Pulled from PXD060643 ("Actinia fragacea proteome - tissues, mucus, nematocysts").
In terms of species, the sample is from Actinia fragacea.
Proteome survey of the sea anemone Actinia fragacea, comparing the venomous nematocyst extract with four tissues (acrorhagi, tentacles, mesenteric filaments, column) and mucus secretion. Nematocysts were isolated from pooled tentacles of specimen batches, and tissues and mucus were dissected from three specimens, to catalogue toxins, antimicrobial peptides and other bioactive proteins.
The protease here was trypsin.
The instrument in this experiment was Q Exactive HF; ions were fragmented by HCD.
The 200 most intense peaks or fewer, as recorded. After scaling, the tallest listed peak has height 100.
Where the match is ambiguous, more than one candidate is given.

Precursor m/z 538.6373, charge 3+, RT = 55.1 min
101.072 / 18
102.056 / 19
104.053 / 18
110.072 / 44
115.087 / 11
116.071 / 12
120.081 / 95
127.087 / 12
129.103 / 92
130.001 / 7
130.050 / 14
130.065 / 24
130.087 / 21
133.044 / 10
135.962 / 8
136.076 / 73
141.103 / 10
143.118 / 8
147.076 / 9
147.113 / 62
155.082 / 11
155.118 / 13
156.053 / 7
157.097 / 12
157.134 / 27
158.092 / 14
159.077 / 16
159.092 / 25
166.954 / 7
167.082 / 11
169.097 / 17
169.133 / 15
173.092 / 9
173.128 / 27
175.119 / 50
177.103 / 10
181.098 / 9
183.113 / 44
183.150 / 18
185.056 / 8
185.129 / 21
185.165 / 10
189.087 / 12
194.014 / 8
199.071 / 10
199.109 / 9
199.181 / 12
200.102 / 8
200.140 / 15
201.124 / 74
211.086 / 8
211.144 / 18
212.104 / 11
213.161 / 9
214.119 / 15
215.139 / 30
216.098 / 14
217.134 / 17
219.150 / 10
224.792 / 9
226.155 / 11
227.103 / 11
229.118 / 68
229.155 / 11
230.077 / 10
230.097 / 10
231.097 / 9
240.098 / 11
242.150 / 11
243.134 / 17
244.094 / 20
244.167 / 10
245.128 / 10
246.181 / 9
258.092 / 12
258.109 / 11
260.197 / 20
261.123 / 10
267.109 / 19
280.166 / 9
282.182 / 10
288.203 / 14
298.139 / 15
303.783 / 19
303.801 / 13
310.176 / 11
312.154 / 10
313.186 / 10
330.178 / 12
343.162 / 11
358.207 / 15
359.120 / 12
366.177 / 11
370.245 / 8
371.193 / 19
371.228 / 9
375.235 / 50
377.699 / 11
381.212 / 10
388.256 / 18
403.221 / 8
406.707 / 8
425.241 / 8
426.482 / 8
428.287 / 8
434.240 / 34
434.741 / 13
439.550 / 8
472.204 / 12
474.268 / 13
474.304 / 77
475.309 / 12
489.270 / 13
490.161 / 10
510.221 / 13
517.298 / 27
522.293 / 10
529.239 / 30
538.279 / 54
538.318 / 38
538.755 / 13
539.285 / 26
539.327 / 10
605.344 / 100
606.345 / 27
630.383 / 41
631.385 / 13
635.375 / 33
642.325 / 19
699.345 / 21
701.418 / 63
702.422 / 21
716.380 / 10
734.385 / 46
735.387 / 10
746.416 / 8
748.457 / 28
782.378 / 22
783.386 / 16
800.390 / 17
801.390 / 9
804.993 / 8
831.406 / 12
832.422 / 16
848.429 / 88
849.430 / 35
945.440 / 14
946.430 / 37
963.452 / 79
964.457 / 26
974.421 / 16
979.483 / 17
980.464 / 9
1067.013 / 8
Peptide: HEVYLGTIALEQLK [99%]
Modifications: none
Monoisotopic mass: 1612.8825 Da
Error: +4.7 ppm
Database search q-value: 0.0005
From protein: Uncharacterized protein LOC116298266 (LOC116298266, A0A6P8I4W3)
Location: 159-172
Observed mass: 1612.890 Da
Stretches of unproven order: H1-E2
Peak identities:
101.072 → Q immonium
102.056 → E immonium
110.072 → H immonium
129.103 → y1-H2O
130.087 → y1-NH3
136.076 → Y immonium
147.113 → y1
260.197 → y2
267.109 → b2
366.177 → b3
370.245 → y3-H2O
371.193 → LEQ internal
371.228 → y3-NH3
388.256 → y3
517.298 → y4
529.239 → b4
630.383 → y5
631.385 → y5 13C
642.325 → b5
699.345 → b6
701.418 → y6
702.422 → y6 13C
782.378 → b7-H2O
783.386 → b7-H2O 13C
800.390 → b7
801.390 → b7 13C